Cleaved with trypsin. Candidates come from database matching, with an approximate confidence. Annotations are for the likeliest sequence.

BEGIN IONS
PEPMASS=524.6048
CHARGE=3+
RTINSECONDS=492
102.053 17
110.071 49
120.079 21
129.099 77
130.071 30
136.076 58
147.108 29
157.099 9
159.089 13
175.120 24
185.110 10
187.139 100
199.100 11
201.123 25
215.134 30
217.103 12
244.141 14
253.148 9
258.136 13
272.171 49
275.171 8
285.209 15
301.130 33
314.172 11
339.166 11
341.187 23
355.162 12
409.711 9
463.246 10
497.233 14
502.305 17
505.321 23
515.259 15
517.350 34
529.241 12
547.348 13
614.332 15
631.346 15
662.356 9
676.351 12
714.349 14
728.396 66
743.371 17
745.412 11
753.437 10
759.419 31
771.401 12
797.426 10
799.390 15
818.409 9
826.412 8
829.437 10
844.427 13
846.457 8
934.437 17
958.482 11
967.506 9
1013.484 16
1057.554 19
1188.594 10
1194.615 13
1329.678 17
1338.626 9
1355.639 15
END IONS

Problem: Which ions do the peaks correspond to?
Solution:
m/z 275.171: y2+ +QK
m/z 502.305: y4+ +VQ
m/z 631.346: y5+ +E
m/z 728.396: y6+ +P
m/z 829.437: y7+ +T
m/z 958.482: y8+ +E
m/z 1057.554: y9+ +V
m/z 1194.615: y10+ +H
m/z 515.259: b4+
m/z 258.136: b4++
m/z 614.332: b5+ +V
m/z 743.371: b6+ +E
m/z 844.427: b7+ +T
m/z 826.412: b7-H2O+
m/z 529.241: int(YHVE)
m/z 110.071: Imm-H
m/z 136.076: Imm-Y

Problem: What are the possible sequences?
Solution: TIYHVETPEVQQK
Confidence: 99%

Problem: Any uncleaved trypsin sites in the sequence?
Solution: The peptide contains none.

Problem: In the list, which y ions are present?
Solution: y2, y4, y5, y6, y7, y8, y9 and y10.

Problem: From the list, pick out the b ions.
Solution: b4, b5, b6 and b7.